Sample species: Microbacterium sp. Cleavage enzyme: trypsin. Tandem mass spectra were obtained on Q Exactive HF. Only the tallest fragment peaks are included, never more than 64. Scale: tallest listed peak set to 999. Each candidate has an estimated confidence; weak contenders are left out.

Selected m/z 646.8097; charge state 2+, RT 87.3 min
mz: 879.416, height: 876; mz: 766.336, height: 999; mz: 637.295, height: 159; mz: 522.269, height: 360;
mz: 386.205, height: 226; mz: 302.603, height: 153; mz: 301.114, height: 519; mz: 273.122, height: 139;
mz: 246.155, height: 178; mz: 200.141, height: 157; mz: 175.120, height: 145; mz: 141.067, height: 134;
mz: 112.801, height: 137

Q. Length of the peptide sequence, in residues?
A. It has 11 residues.

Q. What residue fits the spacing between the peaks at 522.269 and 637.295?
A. A residue mass of 115.027, that of aspartate (D), matches the observed gap of 115.026.

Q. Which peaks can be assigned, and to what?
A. 766.336 (y(6)); 879.416 (y(7)); 301.114 (b(3)); 522.269 (y(4)); 246.155 (y(2)); 637.295 (y(5)); 175.120 (y(1)); 273.122 (a(3))

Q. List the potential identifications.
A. ADNLIEDFEAR
Probability: 0.99
Alternative assignments: none

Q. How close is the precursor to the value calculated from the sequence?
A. The expected m/z is 646.8095, making the error +0.3 ppm.

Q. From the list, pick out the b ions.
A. b3.